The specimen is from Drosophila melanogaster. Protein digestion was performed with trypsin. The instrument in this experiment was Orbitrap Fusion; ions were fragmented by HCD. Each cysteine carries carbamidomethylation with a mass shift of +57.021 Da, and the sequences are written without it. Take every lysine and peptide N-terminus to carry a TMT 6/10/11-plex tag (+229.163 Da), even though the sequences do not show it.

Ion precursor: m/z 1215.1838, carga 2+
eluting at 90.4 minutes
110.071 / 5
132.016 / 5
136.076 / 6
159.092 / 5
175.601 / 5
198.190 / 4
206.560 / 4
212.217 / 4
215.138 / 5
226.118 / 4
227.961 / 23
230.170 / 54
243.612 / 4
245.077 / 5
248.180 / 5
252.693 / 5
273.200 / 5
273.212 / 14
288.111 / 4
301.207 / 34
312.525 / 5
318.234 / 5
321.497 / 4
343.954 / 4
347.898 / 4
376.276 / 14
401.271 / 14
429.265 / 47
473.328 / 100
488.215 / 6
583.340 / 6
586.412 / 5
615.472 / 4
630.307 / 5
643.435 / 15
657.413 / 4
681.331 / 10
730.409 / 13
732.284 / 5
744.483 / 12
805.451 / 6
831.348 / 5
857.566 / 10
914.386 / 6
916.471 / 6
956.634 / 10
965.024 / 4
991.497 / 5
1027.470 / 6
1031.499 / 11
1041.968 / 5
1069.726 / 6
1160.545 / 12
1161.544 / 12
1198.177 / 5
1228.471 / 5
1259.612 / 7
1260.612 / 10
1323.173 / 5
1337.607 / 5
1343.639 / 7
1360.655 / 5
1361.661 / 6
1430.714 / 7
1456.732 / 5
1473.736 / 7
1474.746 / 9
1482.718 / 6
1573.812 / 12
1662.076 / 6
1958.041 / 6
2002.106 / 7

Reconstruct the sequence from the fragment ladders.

The neutral mass is 2428.353 Da for the 2+ precursor at m/z 1215.1838.

We read the y series from the C-terminus, starting from water plus a proton (19.018):
y1 376.276: +357.258 = K(+229.16)
y2 473.328: +97.052 = P
y3 586.412: +113.084 = L/I
y4 643.435: +57.023 = G
y5 744.483: +101.048 = T
y6 857.566: +113.083 = L/I
y7 956.634: +99.068 = V
y8 1069.726: +113.092 = L/I
Last y -> MH+ (whole peptide): 1359.63 = an unresolved gap

Reading from the N-terminal end, the b series starts at a proton (1.007):
b1 301.207: +300.200 = A with the terminal +229.16
b2 429.265: +128.058 = Q
b4 583.340: +154.075 = perhaps G + P (order unknown)
b5 730.409: +147.069 = F
b(n) 916.471: +186.062 = perhaps W, or A + D, or E + G (order unknown)
b(n) 1031.499: +115.028 = D
b(n) 1160.545: +129.046 = E
b(n) 1259.612: +99.067 = V
b(n) 1360.655: +101.043 = T
b(n) 1473.736: +113.081 = L/I

Result: AQ[154.075]F[186.062]DEVTLVLTGLPK, incomplete where a mass is shown. L = Leu or Ile.

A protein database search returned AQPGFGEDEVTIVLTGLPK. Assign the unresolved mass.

The gap of 154.075 is PG, calculated 154.074.
The gap of 186.062 is GE, calculated 186.064.
Its calculated mass is 2428.362 Da, and the precursor gives 2428.353.

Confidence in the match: 0.99
Peak identities: [(215.138, "internal TI"), (226.118, "internal QP"), (230.170, "tag ion"), (245.077, "internal ED"), (273.212, "a1"), (301.207, "b1"), (376.276, "y1"), (401.271, "a2"), (429.265, "b2"), (473.328, "y2"), (488.215, "internal PGFGE"), (583.340, "b4"), (586.412, "y3"), (643.435, "y4"), (730.409, "b5"), (744.483, "y5"), (857.566, "y6"), (916.471, "b7"), (956.634, "y7"), (1031.499, "b8"), (1069.726, "y8"), (1160.545, "b9"), (1161.544, "b9 iso1"), (1259.612, "b10"), (1260.612, "b10 iso1"), (1343.639, "b11-NH3"), (1360.655, "b11"), (1361.661, "b11 iso1"), (1473.736, "b12"), (1474.746, "b12 iso1")]